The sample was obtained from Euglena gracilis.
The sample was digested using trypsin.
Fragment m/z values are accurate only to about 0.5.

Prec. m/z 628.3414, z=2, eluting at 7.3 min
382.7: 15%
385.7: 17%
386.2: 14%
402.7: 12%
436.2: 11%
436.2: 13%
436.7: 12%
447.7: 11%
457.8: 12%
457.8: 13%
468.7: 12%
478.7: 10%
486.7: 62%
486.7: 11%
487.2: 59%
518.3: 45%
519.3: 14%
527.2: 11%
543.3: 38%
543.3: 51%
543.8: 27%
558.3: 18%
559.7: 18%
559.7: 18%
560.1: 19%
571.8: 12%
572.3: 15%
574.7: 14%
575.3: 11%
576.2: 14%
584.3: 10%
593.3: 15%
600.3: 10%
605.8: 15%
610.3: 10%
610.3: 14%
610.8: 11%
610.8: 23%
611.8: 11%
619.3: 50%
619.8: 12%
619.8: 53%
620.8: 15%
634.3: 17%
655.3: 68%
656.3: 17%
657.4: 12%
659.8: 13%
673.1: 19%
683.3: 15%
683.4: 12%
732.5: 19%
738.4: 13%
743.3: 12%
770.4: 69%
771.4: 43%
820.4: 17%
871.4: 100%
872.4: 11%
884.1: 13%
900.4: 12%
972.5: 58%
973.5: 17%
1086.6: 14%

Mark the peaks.
* 518.3 = y3
* 655.3 = y4
* 770.4 = y5
* 385.7 = y5²⁺
* 871.4 = y6
* 436.2 = y6²⁺
* 972.5 = y7
* 486.7 = y7²⁺
* 543.3 = y8²⁺
* 738.4 = b7
* 619.8 = p-H2O²⁺
* 519.3 = y3 iso1
* 656.3 = y4 iso1
* 771.4 = y5 iso1
* 872.4 = y6 iso1
* 973.5 = y7 iso1

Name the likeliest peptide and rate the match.
GLLTTDHTK(+114.04)R
Match confidence: 99%